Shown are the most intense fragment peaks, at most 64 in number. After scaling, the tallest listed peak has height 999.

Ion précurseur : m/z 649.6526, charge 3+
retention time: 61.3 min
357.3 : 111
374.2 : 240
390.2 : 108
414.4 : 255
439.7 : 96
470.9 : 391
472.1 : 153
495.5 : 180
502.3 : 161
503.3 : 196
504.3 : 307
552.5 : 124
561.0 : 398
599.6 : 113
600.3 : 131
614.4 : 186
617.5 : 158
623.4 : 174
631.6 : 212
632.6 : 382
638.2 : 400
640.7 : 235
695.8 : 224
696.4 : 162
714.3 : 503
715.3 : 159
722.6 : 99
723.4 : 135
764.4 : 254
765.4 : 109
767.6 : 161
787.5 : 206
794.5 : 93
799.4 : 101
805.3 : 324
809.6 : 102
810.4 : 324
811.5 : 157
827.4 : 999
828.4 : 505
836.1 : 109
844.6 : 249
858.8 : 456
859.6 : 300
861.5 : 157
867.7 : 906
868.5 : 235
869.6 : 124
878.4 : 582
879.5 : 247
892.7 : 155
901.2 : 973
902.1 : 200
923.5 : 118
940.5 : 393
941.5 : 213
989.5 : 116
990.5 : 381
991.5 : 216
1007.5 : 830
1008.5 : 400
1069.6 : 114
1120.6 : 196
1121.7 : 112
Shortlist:
#1 NVEEQNLIENDFQNLK 0.99
Molecular formula: C83H131N23O31
Calculated mass: 1945.9381 Da
Intensity explained: 60%
Cleavages seen: 11 of 15
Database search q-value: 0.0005
Stretches of unproven order: N1-V2, E3-Q5, D11-F12
Labelled peaks:
357.3 : 111 unassigned
374.2 : 240 y(3)
390.2 : 108 unassigned
414.4 : 255 unassigned
439.7 : 96 unassigned
470.9 : 391 b(8)++
472.1 : 153 unassigned
495.5 : 180 unassigned
502.3 : 161 y(4)
503.3 : 196 unassigned
504.3 : 307 y(8)++
552.5 : 124 unassigned
561.0 : 398 y(9)++
599.6 : 113 unassigned
600.3 : 131 b(5)
614.4 : 186 unassigned
617.5 : 158 y(10)++
623.4 : 174 unassigned
631.6 : 212 unassigned
632.6 : 382 unassigned
638.2 : 400 unassigned
640.7 : 235 unassigned
695.8 : 224 unassigned
696.4 : 162 unassigned
714.3 : 503 b(6)
715.3 : 159 b(6) 13C
722.6 : 99 unassigned
723.4 : 135 b(12)++
764.4 : 254 y(6)
765.4 : 109 y(6) 13C
767.6 : 161 unassigned
787.5 : 206 b(13)++
794.5 : 93 unassigned
799.4 : 101 unassigned
805.3 : 324 unassigned
809.6 : 102 unassigned
810.4 : 324 b(7)-NH3
811.5 : 157 b(7)-NH3 13C
827.4 : 999 b(7)
828.4 : 505 b(7) 13C
836.1 : 109 unassigned
844.6 : 249 b(14)++
858.8 : 456 unassigned
859.6 : 300 unassigned
861.5 : 157 unassigned
867.7 : 906 y(14)++
868.5 : 235 unassigned
869.6 : 124 unassigned
878.4 : 582 y(7)
879.5 : 247 y(7) 13C
892.7 : 155 unassigned
901.2 : 973 b(15)++
902.1 : 200 unassigned
923.5 : 118 unassigned
940.5 : 393 b(8)
941.5 : 213 b(8) 13C
989.5 : 116 unassigned
990.5 : 381 unassigned
991.5 : 216 unassigned
1007.5 : 830 y(8)
1008.5 : 400 y(8) 13C
1069.6 : 114 b(9)
1120.6 : 196 y(9)
1121.7 : 112 y(9) 13C

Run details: Protein digestion was performed with trypsin. Measured on LTQ Orbitrap Velos (CID). The fragment scans are low resolution (about ±0.5 m/z).